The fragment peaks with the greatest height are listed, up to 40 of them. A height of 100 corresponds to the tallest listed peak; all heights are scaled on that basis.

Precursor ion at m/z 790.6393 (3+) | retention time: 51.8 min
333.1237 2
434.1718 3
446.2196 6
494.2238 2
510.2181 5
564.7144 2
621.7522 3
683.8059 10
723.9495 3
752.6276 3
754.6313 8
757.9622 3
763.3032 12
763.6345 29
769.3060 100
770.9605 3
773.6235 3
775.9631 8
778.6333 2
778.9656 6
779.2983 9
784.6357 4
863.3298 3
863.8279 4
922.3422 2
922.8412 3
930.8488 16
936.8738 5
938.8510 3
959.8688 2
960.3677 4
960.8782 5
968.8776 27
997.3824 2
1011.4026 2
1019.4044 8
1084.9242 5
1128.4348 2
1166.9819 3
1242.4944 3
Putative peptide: unknown
Observed mass: 2368.896 Da

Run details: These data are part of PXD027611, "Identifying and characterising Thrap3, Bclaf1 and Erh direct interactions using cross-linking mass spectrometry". Species of origin: Mus musculus. Recorded for this sample: strain: mouse embryonic stem cells; material: nuclear extract; treatment: DSSO cross-linking; extract: anti-ARID1A immunoprecipitation, high-pH reversed-phase fractionated. Protease: trypsin. Instrument = Orbitrap Fusion Lumos; fragmentation = CID.